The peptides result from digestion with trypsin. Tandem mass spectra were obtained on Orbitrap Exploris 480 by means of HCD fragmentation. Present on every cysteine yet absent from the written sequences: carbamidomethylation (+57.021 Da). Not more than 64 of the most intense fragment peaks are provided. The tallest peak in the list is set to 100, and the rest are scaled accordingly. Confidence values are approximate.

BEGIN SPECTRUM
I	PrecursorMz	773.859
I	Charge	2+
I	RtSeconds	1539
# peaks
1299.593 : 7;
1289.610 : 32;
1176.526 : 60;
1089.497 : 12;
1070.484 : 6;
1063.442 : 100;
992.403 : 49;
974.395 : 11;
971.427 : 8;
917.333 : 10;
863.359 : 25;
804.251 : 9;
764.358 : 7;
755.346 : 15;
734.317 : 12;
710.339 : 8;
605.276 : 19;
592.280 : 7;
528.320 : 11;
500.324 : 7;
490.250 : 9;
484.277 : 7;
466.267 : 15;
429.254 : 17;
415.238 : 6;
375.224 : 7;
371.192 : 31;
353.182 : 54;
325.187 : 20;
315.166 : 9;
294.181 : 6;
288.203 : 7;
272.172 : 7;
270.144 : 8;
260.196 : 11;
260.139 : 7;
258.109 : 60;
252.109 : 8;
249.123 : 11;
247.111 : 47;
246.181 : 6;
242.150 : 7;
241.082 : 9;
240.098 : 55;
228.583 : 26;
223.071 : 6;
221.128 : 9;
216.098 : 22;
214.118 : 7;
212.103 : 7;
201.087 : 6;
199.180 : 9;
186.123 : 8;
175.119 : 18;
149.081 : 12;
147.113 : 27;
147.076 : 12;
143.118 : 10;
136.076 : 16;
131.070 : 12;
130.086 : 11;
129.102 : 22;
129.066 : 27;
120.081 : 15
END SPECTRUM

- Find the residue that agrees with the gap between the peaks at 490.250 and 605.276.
  Measured gap 115.026 versus residue mass 115.027: a match to aspartate (D).

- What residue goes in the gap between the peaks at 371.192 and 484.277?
  A gap of 113.085 fits leucine or isoleucine (L/I), residue mass 113.084.

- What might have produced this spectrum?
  {"EQLLAEEEDDDLK": "99%"}

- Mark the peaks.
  {"y1": 147.113, "y2": 260.196, "y3": 375.224, "y4": 490.250, "y5": 605.276, "y6": 734.317, "y7": 863.359, "y8": 992.403, "y9": 1063.442, "y10": 1176.526, "y11": 1289.610, "b2": 258.109, "b3": 371.192, "b4": 484.277, "y1-H2O": 129.102, "y1-NH3": 130.086, "y8-H2O": 974.395, "b2-H2O": 240.098, "b2-NH3": 241.082, "b3-H2O": 353.182, "b4-H2O": 466.267, "int AE": 201.087, "int QL": 242.150}

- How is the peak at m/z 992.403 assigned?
  Assignment for m/z 992.403: y8, i.e. the last 8 residues (EEEDDDLK), charge 1+.